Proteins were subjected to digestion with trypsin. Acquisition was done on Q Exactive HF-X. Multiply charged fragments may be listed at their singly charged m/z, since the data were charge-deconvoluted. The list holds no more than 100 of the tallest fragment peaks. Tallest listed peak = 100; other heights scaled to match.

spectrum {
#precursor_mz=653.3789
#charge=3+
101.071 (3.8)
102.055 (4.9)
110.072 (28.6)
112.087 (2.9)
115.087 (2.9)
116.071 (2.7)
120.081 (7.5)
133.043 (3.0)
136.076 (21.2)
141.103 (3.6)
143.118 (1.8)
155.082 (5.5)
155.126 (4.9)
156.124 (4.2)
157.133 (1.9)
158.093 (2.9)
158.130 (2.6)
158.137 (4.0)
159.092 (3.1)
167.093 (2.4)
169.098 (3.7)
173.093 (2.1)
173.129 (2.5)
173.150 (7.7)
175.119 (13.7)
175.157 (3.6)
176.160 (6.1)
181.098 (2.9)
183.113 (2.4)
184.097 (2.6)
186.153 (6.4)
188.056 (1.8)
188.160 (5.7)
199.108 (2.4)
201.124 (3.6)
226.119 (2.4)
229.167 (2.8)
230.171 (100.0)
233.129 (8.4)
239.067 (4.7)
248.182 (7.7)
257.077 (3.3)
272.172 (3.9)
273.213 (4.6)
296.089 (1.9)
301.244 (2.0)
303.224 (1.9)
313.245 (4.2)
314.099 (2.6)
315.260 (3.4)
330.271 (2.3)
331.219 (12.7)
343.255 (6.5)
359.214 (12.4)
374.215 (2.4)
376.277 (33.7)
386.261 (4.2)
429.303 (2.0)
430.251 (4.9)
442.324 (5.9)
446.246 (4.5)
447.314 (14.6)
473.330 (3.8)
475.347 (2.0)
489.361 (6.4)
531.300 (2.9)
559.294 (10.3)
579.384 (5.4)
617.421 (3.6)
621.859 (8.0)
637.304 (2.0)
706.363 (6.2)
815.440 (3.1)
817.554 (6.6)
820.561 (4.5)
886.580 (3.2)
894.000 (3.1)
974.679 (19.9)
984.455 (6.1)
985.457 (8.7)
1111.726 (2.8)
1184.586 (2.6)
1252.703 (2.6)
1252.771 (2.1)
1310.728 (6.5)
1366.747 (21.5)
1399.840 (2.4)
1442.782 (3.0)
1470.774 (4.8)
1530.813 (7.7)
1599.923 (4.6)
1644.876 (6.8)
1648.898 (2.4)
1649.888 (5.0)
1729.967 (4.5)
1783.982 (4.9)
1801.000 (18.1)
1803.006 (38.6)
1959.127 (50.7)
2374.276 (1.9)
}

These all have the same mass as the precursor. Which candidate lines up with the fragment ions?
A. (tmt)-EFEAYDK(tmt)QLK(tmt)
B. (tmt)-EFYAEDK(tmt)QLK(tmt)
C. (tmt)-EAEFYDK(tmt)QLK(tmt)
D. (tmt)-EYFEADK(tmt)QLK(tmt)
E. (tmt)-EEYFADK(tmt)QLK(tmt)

It is C, (tmt)-EAEFYDK(tmt)QLK(tmt).

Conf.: confident, 99%
Explained peaks:
101.071 → immonium Q
102.055 → immonium E
120.081 → immonium F
136.076 → immonium Y
230.171 → tag ion
331.219 → a1
359.214 → b1
376.277 → y1
430.251 → b2
489.361 → y2
531.300 → a3
559.294 → b3
617.421 → y3
706.363 → b4
974.679 → y4
984.455 → b6
1252.771 → y6
1399.840 → y7
1599.923 → y9